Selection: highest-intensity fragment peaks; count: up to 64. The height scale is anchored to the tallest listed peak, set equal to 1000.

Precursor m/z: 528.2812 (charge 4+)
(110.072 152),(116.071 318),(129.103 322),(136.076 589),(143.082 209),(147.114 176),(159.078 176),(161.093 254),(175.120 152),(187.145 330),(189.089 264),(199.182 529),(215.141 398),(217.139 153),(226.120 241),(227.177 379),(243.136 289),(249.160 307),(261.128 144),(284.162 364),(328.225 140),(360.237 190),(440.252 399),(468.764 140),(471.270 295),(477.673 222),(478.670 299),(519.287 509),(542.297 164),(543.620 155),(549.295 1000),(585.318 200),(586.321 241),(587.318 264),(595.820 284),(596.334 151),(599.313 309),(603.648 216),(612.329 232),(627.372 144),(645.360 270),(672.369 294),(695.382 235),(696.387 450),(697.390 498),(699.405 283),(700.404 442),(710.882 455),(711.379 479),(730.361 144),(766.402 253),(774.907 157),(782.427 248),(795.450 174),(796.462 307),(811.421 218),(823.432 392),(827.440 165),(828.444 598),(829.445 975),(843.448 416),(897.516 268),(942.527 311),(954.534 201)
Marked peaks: imm(H) = 110.072, y1-H2O = 129.103, imm(Y) = 136.076, y1 = 147.114, a2 = 161.093, b2 = 189.089, b3-H2O = 284.162, y3 = 360.237, y15 3+ = 549.295, y11-NH3 2+ = 587.318, y11 2+ = 595.820, y16 3+ = 603.648, y5 = 612.329, y12 2+ = 645.360, y13 2+ = 710.882, y6 = 711.379, y14-NH3 2+ = 766.402, y14 2+ = 774.907, y7 = 782.427, y15 2+ = 823.432
Ranking:
1. STIYPQMVGHTIAVHDGRK	99%
Modifications: none; Molecular formula: C92H148N28O27S; Calculated mass: 2109.0789 Da; Mass error: +7.9 ppm; Intensity explained: 34%; Cleavages seen: 12 of 18; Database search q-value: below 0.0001; Organism: Acididesulfobacillus acetoxydans; Neutral mass: 2109.096 Da; Stretches of unproven order: S1-T2, G9-I12, H15-D16, G17-R18

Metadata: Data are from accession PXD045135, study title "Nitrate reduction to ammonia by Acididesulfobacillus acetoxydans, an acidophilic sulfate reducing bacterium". The sample originates from Acididesulfobacillus acetoxydans. Conditions of this sample: strain: DSM 29876; material: cells; medium: anoxic basal medium with glycerol and yeast extract; time: mid-exponential phase; treatment: nitrate as electron acceptor (20 mM nitrate). Digestion was done with trypsin. The instrument in this experiment was Orbitrap Exploris 480; ions were fragmented by HCD.